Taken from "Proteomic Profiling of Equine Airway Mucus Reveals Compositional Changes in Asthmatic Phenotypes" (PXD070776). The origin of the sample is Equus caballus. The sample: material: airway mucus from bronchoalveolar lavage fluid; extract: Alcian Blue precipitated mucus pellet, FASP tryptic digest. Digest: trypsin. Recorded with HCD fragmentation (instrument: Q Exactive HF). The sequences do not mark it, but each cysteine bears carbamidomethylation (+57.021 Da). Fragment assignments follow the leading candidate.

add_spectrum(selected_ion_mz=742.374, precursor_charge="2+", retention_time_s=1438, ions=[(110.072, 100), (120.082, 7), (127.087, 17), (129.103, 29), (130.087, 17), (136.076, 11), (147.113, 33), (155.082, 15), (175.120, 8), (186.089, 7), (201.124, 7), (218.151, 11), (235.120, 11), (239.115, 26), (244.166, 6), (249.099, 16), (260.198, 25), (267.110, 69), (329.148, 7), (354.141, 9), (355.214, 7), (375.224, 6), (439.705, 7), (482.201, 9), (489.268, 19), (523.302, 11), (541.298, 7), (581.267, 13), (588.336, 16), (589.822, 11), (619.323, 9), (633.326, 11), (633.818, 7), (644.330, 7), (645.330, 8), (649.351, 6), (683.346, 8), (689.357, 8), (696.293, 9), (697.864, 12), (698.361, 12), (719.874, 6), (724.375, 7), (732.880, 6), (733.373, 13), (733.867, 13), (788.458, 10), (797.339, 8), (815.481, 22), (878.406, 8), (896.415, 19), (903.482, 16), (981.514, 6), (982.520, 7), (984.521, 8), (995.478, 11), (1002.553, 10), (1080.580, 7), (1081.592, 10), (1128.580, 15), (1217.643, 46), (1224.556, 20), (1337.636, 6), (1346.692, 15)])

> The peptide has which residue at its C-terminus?
Lysine, i.e. K.

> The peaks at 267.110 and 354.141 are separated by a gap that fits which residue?
The distance between the peaks is 87.031, which fits the residue mass of serine (S), 87.032.

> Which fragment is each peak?
110.072 → H immonium
129.103 → y1-H2O
130.087 → y1-NH3
147.113 → y1
201.124 → int TV
239.115 → a2
249.099 → b2-H2O
260.198 → y2
267.110 → b2
329.148 → int VND
354.141 → b3
375.224 → y3
439.705 → b8-H2O^2
482.201 → b4
489.268 → y4
581.267 → b5
588.336 → y5
696.293 → b6
733.373 → p-H2O^2
733.867 → p-NH3^2
788.458 → y7
797.339 → b7
878.406 → b8-H2O
896.415 → b8
903.482 → y8
995.478 → b9
1002.553 → y9
1217.643 → y11
1224.556 → b11
1337.636 → b12
1346.692 → y12

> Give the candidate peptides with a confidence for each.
{"HESQVDTVVNDLK": "99%"}

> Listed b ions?
b2, b3, b4, b5, b6, b7, b8, b9, b11 and b12.

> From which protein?
Receptor expression-enhancing protein (REEP5, A0A9L0TBL2), residues 148 to 160.

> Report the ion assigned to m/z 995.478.
That peak, m/z 995.478, is b9: the first 9 residues (HESQVDTVV), charge 1+.

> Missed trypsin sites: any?
It has none.